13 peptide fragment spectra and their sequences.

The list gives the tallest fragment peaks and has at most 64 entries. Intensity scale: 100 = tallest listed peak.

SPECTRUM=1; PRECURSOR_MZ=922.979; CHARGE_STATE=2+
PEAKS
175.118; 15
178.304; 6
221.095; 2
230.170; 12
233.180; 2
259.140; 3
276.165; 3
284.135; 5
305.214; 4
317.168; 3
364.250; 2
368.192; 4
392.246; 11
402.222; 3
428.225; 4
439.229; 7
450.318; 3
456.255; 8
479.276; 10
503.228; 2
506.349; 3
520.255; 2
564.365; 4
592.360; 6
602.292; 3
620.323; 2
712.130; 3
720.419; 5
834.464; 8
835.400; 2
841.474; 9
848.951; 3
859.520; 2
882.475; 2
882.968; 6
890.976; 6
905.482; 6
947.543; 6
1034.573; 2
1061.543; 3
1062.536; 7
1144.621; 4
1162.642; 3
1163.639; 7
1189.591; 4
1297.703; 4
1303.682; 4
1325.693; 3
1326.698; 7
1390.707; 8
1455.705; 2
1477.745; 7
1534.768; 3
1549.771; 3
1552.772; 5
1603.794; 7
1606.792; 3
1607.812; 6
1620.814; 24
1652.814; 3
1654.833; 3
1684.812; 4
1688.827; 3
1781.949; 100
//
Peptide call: [TMTpro]-SSLQNLSQYPM[Oxidation]TR - high, 99%
Backbone bonds with an ion: 11 of 12
Measured neutral mass: 1843.943 Da
Peak annotations: y1 (175.118); y2-NH3 (259.140); y2 (276.165); whole tag (305.214); a1 (364.250); b1 (392.246); y4-CH4SO (456.255); b2 (479.276); y4-NH3 (503.228); y4 (520.255); a3 (564.365); b3 (592.360); b4 (720.419); b5 (834.464); precursor-CH4SO^2 (890.976); b6 (947.543); b7 (1034.573); b8-H2O (1144.621); b8 (1162.642); y10-CH4SO (1189.591); a9 (1297.703); b9 (1325.693); b11-NH3 (1552.772); b12-H2O (1652.814)

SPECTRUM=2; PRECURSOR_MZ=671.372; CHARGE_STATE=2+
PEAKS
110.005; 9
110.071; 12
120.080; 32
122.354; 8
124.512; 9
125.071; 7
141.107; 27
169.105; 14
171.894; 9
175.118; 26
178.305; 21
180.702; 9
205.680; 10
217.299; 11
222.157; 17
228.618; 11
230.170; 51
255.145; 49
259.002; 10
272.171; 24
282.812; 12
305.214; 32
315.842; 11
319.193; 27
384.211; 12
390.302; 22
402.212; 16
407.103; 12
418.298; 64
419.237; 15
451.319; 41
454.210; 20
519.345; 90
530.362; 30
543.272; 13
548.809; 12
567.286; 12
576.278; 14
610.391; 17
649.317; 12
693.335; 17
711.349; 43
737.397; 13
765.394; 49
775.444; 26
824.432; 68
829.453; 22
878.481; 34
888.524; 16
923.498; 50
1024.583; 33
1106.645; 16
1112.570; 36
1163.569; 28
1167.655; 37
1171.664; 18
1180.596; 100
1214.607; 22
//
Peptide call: [+304.2071]-C[+45.9877]LGSLVFPR - fairly high, 90%
Measured neutral mass: 1340.729 Da
Peak annotations: imm(F) (120.080); y1 (175.118); y2-NH3 (255.145); y2 (272.171); whole tag (305.214); y3-NH3 (402.212); y3 (419.237); b1 (454.210); b4-H2O (693.335); b4 (711.349); y7 (775.444); b5 (824.432); y8 (888.524); b6 (923.498)

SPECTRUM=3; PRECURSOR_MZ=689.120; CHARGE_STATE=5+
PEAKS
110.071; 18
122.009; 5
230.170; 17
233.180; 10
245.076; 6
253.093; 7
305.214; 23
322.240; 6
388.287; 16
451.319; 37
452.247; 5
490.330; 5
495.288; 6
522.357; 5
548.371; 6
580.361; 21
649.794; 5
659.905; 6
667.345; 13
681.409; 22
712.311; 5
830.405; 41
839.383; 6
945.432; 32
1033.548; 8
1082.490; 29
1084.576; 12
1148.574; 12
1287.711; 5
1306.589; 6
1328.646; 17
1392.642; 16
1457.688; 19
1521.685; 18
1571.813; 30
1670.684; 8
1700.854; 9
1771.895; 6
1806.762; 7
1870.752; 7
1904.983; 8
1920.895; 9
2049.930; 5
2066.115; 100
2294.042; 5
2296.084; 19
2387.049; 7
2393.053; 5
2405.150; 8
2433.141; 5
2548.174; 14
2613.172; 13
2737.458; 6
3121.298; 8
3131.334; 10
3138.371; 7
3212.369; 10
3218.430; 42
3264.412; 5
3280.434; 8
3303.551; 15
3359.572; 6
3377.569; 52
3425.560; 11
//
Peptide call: [+304.2071]-M[+15.9949]C[+45.9877]K[+304.2071]DEDEC[+45.9877]AEGK[+304.2071]HDC[+45.9877]TEK[+304.2071] - fairly high, 90%
Measured neutral mass: 3440.564 Da
Peak annotations: imm(H) (110.071); whole tag (305.214); y1 (451.319); b1 (452.247); y2 (580.361); y3 (681.409); y4 (830.405); y5 (945.432); b3 (1033.548); y6 (1082.490); b4-CH4SO (1084.576); b4 (1148.574); b14^2 (1306.589); b6-CH4SO (1328.646); b6 (1392.642); b7-CH4SO (1457.688); b7 (1521.685); y8 (1571.813); b8 (1670.684); y9 (1700.854); y10 (1771.895); b10-CH4SO (1806.762); b10 (1870.752); y11 (1920.895); y12 (2049.930); b12-CH4SO (2296.084); b13-CH4SO (2433.141); b14-CH4SO (2548.174)

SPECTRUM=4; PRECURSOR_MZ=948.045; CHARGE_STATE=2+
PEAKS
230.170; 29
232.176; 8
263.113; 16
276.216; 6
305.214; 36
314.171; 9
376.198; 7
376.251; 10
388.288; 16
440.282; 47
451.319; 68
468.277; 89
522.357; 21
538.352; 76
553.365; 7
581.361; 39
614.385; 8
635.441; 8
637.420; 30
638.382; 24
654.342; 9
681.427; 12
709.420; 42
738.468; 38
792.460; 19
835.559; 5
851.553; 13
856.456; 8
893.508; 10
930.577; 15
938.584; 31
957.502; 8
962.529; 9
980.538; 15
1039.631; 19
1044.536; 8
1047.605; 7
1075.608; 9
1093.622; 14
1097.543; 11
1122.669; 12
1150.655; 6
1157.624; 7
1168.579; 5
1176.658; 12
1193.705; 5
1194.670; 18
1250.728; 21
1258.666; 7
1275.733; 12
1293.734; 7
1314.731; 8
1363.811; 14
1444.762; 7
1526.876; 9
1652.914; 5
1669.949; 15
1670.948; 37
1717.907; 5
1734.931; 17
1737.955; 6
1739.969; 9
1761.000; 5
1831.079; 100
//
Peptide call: [TMTpro]-YLGAM[Oxidation]TSLTVSK[TMTpro] - high, 99%
Backbone bonds with an ion: 11 of 11
Measured neutral mass: 1894.075 Da
Peak annotations: whole tag (305.214); a1 (440.282); y1 (451.319); b1 (468.277); y2 (538.352); a2 (553.365); b2 (581.361); y3 (637.420); b3 (638.382); a4 (681.427); b4 (709.420); y4 (738.468); b5-CH4SO (792.460); y5 (851.553); b5 (856.456); b6-CH4SO (893.508); y6 (938.584); b6 (957.502); b7-CH4SO (980.538); y7 (1039.631); b7 (1044.536); b8-CH4SO (1093.622); y8-CH4SO (1122.669); b8 (1157.624); y9-CH4SO (1193.705); b9-CH4SO (1194.670); y10-CH4SO (1250.728); b9 (1258.666); b10-CH4SO (1293.734); y10 (1314.731); y11-CH4SO (1363.811); b11 (1444.762)

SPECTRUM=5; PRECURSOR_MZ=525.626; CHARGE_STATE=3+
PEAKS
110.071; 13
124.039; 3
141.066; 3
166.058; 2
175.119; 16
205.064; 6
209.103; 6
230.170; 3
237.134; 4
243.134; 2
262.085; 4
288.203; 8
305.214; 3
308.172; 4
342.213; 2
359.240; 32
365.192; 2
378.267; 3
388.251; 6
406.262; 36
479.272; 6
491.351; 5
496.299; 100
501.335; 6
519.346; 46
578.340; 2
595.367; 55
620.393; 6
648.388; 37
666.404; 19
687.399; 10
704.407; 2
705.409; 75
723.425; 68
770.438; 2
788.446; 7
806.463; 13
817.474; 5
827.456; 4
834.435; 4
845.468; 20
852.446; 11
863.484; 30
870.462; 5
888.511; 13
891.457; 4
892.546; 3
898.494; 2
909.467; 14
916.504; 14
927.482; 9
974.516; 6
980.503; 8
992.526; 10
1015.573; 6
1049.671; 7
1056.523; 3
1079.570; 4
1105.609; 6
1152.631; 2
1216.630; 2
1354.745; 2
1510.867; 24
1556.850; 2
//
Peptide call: [TMTpro]-TLEGM[Oxidation]GAVHALR - high, 99%
Backbone bonds with an ion: 11 of 11
Measured neutral mass: 1573.856 Da
Peak annotations: imm(H) (110.071); y1 (175.119); GM[Oxidation] internal (205.064); HA internal (209.103); VH internal (237.134); LE internal (243.134); GM[Oxidation]G internal (262.085); y2 (288.203); whole tag (305.214); AVH internal (308.172); y3-NH3 (342.213); y3 (359.240); GAVH internal (365.192); a1 (378.267); b1 (406.262); y4-NH3 (479.272); a2 (491.351); y4 (496.299); b2-H2O (501.335); b2 (519.346); y5-NH3 (578.340); y5 (595.367); a3 (620.393); b3 (648.388); y6 (666.404); b4-H2O (687.399); b4 (705.409); y7 (723.425); b5-CH4SO (788.446); y8-CH4SO (806.463); b5-H2O (834.435); b6-CH4SO (845.468); b5 (852.446); y9-CH4SO (863.484); y8 (870.462); b6-H2O (891.457); b6 (909.467); b7-CH4SO (916.504); y9 (927.482); b7 (980.503); y10-CH4SO (992.526); b8-CH4SO (1015.573); y10 (1056.523); b8 (1079.570); y11-CH4SO (1105.609); b9-CH4SO (1152.631); b9 (1216.630)

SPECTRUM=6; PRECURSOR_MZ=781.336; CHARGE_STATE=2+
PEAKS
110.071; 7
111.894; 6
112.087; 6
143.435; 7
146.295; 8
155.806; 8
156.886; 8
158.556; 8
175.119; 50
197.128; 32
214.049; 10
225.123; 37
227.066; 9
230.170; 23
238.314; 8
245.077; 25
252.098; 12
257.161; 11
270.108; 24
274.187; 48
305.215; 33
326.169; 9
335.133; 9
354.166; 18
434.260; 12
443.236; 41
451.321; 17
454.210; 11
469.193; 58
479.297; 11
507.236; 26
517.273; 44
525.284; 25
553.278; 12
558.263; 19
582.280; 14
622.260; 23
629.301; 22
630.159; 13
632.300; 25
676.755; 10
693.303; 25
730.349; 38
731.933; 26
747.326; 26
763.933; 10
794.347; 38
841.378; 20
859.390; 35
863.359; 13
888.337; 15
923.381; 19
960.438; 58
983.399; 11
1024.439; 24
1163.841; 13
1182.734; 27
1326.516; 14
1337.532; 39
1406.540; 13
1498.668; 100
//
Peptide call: [+304.2071]-C[+45.9877]VM[+15.9949]DDDNEVR - fairly high, 90%
Measured neutral mass: 1560.657 Da
Peak annotations: imm(R-NH3) (112.087); y1 (175.119); y2-NH3 (257.161); y2 (274.187); whole tag (305.215); b1 (454.210); y4 (517.273); a2 (525.284); b2 (553.278); y5 (632.300); y6 (747.326)

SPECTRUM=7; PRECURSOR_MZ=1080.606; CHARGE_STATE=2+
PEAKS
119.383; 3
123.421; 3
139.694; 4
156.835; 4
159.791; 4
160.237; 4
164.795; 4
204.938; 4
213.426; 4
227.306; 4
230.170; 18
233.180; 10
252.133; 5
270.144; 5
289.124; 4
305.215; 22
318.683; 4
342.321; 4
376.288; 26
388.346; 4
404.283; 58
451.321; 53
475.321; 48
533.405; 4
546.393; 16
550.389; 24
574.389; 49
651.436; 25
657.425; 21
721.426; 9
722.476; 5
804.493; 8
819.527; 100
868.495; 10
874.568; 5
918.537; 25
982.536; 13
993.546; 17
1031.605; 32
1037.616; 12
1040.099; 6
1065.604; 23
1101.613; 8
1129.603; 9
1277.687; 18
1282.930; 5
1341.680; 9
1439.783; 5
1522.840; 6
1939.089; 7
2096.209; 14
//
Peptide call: [TMTpro]-VAVM[Oxidation]FNFPDPATVK[TMTpro] - high, 99%
Backbone bonds with an ion: 12 of 13
Measured neutral mass: 2159.197 Da
Peak annotations: PAT-H2O internal (252.133); PAT internal (270.144); whole tag (305.215); a1 (376.288); b1 (404.283); y1 (451.321); b2 (475.321); a3 (546.393); y2 (550.389); b3 (574.389); y3 (651.436); b4-CH4SO (657.425); b4 (721.426); y4 (722.476); b5-CH4SO (804.493); y5 (819.527); b5 (868.495); b6-CH4SO (918.537); b6 (982.536); y7 (1031.605); b7-CH4SO (1065.604); a7 (1101.613); b7 (1129.603); b9-CH4SO (1277.687); b9 (1341.680); y10 (1439.783)

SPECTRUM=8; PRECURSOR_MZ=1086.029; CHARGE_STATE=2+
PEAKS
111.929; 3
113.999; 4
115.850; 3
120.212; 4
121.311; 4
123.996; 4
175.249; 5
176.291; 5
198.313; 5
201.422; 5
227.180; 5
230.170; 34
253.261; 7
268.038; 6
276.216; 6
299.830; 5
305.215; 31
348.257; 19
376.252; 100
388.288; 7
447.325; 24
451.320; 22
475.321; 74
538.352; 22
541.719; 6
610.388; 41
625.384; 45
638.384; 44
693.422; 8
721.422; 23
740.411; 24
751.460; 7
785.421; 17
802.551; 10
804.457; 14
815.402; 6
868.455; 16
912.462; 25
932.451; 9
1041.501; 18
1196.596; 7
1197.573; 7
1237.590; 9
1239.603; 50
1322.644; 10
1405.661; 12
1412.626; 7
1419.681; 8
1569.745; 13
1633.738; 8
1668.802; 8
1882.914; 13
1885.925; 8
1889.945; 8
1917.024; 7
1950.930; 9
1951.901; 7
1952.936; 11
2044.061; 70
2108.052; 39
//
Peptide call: [TMTpro]-AVYM[Oxidation]M[Oxidation]PTEGDDSSK[TMTpro] - high, 99%
Backbone bonds with an ion: 11 of 13
Measured neutral mass: 2170.043 Da
Peak annotations: whole tag (305.215); a1 (348.257); b1 (376.252); a2 (447.325); y1 (451.320); b2 (475.321); y2 (538.352); a3 (610.388); y3 (625.384); b3 (638.384); b4-CH4SO (721.422); y4 (740.411); b4 (785.421); b5-CH4SO (868.455); y6 (912.462); b5 (932.451); y7 (1041.501); y9 (1239.603); y10-CH4SO (1322.644)

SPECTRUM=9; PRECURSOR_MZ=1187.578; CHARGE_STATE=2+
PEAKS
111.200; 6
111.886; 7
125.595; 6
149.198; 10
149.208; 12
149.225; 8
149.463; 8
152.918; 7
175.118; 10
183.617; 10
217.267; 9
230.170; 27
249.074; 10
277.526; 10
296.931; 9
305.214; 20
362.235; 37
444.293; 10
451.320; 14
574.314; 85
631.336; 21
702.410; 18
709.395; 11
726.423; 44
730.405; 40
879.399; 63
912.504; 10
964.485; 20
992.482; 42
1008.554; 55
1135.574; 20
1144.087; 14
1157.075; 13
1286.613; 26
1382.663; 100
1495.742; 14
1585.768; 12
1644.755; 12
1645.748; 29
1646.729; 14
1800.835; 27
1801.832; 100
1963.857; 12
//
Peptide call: [+304.2071]-GPDGVC[+45.9877]IPC[+45.9877]QPGQPGQLVGR - fairly high, 90%
Measured neutral mass: 2373.141 Da
Peak annotations: y1 (175.118); VC[+45.9877] internal (249.074); whole tag (305.214); b1 (362.235); y4 (444.293); b3 (574.314); b4 (631.336); a5 (702.410); y7-NH3 (709.395); y7 (726.423); b5 (730.405); b6 (879.399); a7 (964.485); b7 (992.482); y10 (1008.554); y13 (1382.663); y14 (1495.742); y15 (1644.755); y17 (1800.835)

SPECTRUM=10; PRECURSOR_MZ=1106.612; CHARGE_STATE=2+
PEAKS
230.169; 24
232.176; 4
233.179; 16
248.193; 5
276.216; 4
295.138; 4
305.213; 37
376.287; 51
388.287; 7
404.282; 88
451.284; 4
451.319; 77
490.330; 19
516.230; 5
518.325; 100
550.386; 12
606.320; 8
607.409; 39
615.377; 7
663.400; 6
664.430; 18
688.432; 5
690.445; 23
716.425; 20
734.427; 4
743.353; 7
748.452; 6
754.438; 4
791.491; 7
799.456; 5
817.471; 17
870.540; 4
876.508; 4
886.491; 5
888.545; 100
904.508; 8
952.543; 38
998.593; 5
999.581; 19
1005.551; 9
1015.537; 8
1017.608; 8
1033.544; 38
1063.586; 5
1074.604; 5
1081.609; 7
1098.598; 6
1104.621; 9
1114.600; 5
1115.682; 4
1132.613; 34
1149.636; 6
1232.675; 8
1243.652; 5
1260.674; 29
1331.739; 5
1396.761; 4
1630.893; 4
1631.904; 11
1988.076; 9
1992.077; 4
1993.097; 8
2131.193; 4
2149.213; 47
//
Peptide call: [TMTpro]-VNPTTSEVQPTM[Oxidation]GVK[TMTpro] - high, 99%
Backbone bonds with an ion: 13 of 14
Measured neutral mass: 2211.209 Da
Peak annotations: whole tag (305.213); a1 (376.287); b1 (404.282); y1 (451.319); a2 (490.330); PTTSE internal (516.230); b2 (518.325); y2 (550.386); y3 (607.409); b3 (615.377); a4 (688.432); y4-CH4SO (690.445); b4 (716.425); y4 (754.438); y5-CH4SO (791.491); b5-H2O (799.456); b5 (817.471); a6 (876.508); b6-H2O (886.491); y6-CH4SO (888.545); b6 (904.508); y6 (952.543); a7 (1005.551); b7-H2O (1015.537); b7 (1033.544); precursor-CH4SO^2 (1074.604); a8 (1104.621); b8-H2O (1114.600); b8 (1132.613); a9 (1232.675); b9-NH3 (1243.652); b9 (1260.674); y10-CH4SO (1331.739); y13-CH4SO (1630.893)

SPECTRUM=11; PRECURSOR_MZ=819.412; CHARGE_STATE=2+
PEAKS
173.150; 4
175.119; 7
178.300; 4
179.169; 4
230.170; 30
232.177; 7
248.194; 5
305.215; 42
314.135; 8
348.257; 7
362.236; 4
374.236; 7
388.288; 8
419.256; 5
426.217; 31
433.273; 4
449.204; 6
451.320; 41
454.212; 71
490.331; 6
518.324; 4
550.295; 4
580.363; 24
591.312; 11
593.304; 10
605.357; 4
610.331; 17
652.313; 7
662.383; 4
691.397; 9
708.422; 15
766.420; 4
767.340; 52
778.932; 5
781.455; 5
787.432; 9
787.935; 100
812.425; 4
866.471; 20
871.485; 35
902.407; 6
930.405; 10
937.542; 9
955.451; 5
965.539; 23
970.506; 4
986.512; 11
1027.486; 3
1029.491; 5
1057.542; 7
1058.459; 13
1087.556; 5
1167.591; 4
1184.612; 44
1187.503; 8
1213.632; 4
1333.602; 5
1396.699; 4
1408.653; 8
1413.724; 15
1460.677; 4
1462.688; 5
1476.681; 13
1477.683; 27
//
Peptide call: [+304.2071]-C[+45.9877]PTDYQEK[+304.2071] - fairly high, 90%
Measured neutral mass: 1636.809 Da
Peak annotations: whole tag (305.215); PTD internal (314.135); a1 (426.217); y1 (451.320); b1 (454.212); y2 (580.363); b3 (652.313); y3-NH3 (691.397); y3 (708.422); b4 (767.340); y4 (871.485); a5 (902.407); b5 (930.405); y5 (986.512); b6 (1058.459); y6 (1087.556); y7-NH3 (1167.591); y7 (1184.612); b7 (1187.503)

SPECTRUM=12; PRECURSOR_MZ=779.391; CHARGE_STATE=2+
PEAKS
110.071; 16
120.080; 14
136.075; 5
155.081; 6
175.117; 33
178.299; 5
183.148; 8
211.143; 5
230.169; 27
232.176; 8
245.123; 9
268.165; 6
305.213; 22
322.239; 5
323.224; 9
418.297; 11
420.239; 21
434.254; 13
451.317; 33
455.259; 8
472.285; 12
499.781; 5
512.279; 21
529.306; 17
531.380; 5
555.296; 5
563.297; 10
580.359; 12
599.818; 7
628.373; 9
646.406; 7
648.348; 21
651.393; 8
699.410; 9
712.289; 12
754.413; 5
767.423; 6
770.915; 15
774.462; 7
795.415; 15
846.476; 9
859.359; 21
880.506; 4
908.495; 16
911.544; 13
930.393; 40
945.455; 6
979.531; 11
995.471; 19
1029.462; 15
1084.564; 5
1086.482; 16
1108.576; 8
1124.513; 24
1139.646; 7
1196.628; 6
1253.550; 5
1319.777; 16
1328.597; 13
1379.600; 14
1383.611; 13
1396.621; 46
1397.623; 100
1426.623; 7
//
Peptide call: [+304.2071]-EEC[+45.9877]FAVGPLSR - fairly high, 90%
Measured neutral mass: 1556.767 Da
Peak annotations: imm(F) (120.080); y1 (175.117); y2-NH3 (245.123); GPL internal (268.165); whole tag (305.213); b1 (434.254); y4-NH3 (455.259); y4 (472.285); y5-NH3 (512.279); y5 (529.306); b2 (563.297); y6 (628.373); y7 (699.410); b3 (712.289); y8 (846.476); b4 (859.359); b5 (930.393); y9 (995.471); b6 (1029.462); b7 (1086.482); y10 (1124.513)

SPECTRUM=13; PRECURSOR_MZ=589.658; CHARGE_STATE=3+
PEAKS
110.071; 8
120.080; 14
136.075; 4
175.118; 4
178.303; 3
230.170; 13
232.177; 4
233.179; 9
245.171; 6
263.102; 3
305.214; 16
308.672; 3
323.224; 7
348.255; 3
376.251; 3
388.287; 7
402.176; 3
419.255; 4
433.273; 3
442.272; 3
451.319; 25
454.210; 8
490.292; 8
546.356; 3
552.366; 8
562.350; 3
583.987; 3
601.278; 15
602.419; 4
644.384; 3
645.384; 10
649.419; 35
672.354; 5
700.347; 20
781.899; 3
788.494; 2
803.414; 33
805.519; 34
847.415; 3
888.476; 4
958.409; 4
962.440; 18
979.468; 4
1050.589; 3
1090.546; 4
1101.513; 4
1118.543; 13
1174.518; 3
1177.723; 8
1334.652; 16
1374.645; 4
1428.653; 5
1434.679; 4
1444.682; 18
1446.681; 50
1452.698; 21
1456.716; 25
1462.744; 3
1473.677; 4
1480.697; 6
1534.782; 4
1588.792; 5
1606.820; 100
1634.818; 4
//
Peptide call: [+304.2071]-C[+45.9877]FVFDRPTK[+304.2071] - fairly high, 90%
Measured neutral mass: 1765.952 Da
Peak annotations: imm(F) (120.080); whole tag (305.214); y1 (451.319); b1 (454.210); y2 (552.366); b2 (601.278); y3 (649.419); a3 (672.354); b3 (700.347); y4-NH3 (788.494); y4 (805.519); b4 (847.415); b5 (962.440); y6-NH3 (1050.589); a6 (1090.546); b6-NH3 (1101.513); b6 (1118.543)

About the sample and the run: Taxon: Mus musculus. Peptides were produced with trypsin as the protease. The instrument was Orbitrap Fusion Lumos.